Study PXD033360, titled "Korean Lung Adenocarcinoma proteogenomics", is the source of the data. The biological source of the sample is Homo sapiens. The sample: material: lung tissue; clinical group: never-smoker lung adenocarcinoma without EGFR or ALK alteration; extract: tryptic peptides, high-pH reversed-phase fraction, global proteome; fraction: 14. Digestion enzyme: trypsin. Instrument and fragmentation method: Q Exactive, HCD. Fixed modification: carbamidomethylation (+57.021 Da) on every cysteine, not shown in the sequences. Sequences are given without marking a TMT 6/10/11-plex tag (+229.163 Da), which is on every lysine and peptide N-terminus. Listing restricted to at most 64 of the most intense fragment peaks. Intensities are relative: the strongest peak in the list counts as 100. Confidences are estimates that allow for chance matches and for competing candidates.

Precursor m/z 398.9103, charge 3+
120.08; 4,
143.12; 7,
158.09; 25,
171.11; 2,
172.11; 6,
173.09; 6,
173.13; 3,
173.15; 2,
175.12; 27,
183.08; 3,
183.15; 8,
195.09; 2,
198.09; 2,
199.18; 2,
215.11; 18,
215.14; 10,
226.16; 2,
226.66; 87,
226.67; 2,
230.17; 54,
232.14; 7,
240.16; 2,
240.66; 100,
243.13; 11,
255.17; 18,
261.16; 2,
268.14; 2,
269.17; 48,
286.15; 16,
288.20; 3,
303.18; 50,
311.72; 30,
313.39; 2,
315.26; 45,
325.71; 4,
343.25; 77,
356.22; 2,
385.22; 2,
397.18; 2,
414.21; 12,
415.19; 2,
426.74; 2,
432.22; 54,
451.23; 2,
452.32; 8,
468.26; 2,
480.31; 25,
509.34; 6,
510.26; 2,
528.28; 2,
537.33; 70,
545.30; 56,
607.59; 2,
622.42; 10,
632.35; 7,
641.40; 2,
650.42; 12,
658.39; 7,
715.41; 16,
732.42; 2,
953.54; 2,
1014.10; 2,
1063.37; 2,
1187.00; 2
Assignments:
  143.12 internal GL-CO
  158.09 y1-NH3
  171.11 internal GL
  175.12 y1
  195.09 internal HG
  215.11 y2-NH3
  215.14 internal LE-CO
  230.17 whole tag
  232.14 y2
  240.66 b2 2+
  243.13 internal LE
  269.17 b3 2+
  286.15 y3-NH3
  303.18 y3
  315.26 a1
  325.71 b4 2+
  343.25 b1
  356.22 internal LLE
  414.21 y4-H2O
  415.19 y4-NH3
  426.74 y8 2+
  432.22 y4
  452.32 a2
  480.31 b2
  509.34 a3
  528.28 y5-NH3
  537.33 b3
  545.30 y5
  622.42 a4
  650.42 b4
  658.39 y6
  715.41 y7
Top hit: IHGLLEAGR
Confidence: confident, 99%
PTMs: only the fixed ones | Monoisotopic mass: 1193.7083 Da | Intensity explained: 78% | Backbone bonds with an ion: 8 of 8 | Source protein: Spectrin beta chain, non-erythrocytic 2 (SPTBN2, O15020)